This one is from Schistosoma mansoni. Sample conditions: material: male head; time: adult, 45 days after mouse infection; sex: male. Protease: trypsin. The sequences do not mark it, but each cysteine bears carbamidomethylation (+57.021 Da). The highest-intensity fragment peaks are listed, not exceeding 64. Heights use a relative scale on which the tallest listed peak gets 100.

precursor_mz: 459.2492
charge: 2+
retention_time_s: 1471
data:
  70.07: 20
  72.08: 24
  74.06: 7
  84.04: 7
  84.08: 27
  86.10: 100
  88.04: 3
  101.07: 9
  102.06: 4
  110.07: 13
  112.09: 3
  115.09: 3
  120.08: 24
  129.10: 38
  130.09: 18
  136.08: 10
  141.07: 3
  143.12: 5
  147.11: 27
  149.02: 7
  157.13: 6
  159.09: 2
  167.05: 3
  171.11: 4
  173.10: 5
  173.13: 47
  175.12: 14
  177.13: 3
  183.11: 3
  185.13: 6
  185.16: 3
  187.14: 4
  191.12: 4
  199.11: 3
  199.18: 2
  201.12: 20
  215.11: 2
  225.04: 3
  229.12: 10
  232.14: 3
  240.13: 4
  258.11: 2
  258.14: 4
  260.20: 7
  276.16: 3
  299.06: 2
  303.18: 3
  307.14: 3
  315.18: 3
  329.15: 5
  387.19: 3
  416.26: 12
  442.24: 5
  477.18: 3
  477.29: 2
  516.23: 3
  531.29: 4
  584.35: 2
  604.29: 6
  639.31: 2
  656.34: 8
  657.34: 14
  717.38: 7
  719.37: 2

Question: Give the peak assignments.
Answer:
147.11 → y_1
276.16 → y_2
604.29 → y_5
717.38 → y_6
201.12 → b_2
129.10 → y_1-H2O
130.09 → y_1-NH3
258.14 → y_2-H2O
387.19 → y_3-H2O
516.23 → y_4-NH3
183.11 → b_2-H2O
173.13 → a_2
84.04 → immonium E-H2O
84.08 → immonium K-NH3
86.10 → immonium L/I
101.07 → immonium Q
102.06 → immonium E

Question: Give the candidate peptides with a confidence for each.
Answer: SLLAQEEK
Reliability: 99%
Alternative assignments: none

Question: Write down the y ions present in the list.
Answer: y1, y2, y5 and y6.

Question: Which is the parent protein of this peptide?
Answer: Spectrin alpha chain (A0A5K4F8H0), residues 517 to 524.

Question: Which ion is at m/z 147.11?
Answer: Ion: y_1. m/z: 147.11. Corresponds to the last residue (K), charge 1+.